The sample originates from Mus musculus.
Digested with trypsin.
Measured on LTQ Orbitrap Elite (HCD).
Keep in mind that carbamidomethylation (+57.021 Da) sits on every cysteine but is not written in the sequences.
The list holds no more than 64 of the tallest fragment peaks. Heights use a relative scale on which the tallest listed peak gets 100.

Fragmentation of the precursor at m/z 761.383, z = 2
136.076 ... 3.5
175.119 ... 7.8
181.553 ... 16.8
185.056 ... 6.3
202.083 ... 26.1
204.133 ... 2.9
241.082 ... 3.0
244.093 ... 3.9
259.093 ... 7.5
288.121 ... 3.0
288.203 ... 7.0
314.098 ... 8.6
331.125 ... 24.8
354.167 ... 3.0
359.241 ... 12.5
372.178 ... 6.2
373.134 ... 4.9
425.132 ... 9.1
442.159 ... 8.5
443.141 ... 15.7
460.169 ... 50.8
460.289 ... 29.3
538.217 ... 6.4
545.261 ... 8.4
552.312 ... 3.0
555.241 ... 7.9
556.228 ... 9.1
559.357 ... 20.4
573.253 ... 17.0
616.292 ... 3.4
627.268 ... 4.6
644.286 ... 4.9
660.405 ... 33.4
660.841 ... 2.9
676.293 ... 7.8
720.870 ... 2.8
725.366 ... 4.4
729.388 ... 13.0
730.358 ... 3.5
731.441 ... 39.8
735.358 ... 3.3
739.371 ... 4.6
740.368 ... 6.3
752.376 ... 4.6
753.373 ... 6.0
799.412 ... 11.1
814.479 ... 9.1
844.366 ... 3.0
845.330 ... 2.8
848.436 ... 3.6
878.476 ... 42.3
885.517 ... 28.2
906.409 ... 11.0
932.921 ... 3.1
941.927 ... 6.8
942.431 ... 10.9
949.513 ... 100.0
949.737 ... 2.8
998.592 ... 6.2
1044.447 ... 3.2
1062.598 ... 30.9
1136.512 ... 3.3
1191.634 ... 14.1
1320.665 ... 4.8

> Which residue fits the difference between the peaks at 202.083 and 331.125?
Subtraction gives 129.042, which matches the residue mass of glutamate (E) (129.043).

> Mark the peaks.
175.119 -> y1+ +R; 288.203 -> y2+ +L; 359.241 -> y3+ +A; 460.289 -> y4+ +T; 559.357 -> y5+ +V; 660.405 -> y6+ +T; 731.441 -> y7+ +A; 878.476 -> y8+ +M(+15.99); 949.513 -> y9+ +A; 1062.598 -> y10+ +I; 1191.634 -> y11+ +E; 660.841 -> y12++ +E; 202.083 -> b2+ +SN; 331.125 -> b3+ +E; 460.169 -> b4+ +E; 573.253 -> b5+ +I; 644.286 -> b6+ +A; 814.479 -> y8-CH4SO+; 885.517 -> y9-CH4SO+; 185.056 -> b2-NH3+; 314.098 -> b3-NH3+; 442.159 -> b4-H2O+; 443.141 -> b4-NH3+; 555.241 -> b5-H2O+; 556.228 -> b5-NH3+; 627.268 -> b6-NH3+; 845.330 -> b8-NH3+; 616.292 -> a6+; 729.388 -> parent-CH4SO++; 752.376 -> parent-H2O++; 241.082 -> internal EE-H2O; 244.093 -> internal NE; 259.093 -> internal EE; 354.167 -> internal EEI-H2O; 372.178 -> internal EEI; 373.134 -> internal NEE

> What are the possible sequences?
SNEEIAM(+15.99)ATVTALR, very strong

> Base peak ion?
For m/z 949.513, the assignment is y9+: the last 9 residues (AMATVTALR), charge 1+.

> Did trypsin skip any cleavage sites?
No missed sites.